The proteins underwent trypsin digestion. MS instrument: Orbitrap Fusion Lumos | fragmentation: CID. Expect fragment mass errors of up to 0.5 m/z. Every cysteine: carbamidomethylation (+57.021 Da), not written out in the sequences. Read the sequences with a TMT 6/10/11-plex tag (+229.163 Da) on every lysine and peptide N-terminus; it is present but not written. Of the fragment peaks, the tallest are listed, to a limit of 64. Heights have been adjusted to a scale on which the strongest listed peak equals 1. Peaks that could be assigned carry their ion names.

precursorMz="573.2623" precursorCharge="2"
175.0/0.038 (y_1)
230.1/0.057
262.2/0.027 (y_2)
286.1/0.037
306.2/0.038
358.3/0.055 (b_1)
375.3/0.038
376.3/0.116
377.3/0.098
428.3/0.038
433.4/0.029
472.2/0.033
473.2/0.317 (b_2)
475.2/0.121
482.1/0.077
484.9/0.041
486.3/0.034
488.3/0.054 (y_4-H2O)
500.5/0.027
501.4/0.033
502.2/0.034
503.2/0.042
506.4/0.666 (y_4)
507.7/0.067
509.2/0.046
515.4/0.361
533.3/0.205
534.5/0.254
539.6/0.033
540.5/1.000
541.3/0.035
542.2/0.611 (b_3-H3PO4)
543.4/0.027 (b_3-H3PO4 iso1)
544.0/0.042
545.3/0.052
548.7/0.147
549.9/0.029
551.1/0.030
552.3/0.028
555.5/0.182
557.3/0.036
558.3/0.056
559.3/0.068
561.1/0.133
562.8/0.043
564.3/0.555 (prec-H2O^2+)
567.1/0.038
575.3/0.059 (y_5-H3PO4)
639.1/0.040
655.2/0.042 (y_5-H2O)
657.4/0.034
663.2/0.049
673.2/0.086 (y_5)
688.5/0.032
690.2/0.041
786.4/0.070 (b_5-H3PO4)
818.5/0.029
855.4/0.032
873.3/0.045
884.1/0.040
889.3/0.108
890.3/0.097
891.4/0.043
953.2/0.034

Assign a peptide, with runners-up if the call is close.
QDS[+79.9663]PFSR
Probability: 98%

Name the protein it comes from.
A-kinase anchor protein 1, mitochondrial (AKAP1, Q92667), residues 167 to 173.

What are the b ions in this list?
b1 and b2.

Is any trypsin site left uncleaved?
No missed cleavages.